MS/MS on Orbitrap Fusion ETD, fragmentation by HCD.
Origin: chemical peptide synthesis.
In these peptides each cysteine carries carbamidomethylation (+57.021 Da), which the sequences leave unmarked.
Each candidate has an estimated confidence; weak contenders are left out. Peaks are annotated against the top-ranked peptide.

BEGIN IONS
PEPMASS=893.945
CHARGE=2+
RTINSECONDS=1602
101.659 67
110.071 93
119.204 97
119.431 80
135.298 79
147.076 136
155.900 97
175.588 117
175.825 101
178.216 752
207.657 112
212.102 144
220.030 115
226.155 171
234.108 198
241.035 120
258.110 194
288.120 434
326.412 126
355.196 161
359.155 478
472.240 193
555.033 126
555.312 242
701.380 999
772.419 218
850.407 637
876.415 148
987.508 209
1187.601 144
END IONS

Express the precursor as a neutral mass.
1785.875 Da, calculated as (m/z − 1.00728) × 2.

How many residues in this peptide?
It contains 17 residues.

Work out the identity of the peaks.
147.076	y1
226.155	internal PK
234.108	y2
258.110	internal GEA
288.120	b3
355.196	internal PKE
359.155	b4
472.240	b5
555.312	internal PKELS
701.380	y6
772.419	y7
987.508	y9

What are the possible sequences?
TGEALQAESQAPKELSQ [0.99]

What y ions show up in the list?
y1, y2, y6, y7 and y9.

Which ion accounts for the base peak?
Assignment for m/z 701.380: y6, i.e. the last 6 residues (PKELSQ), charge 1+.

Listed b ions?
b3, b4 and b5.

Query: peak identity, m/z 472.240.
That peak, m/z 472.240, is b5: the first 5 residues (TGEAL), charge 1+.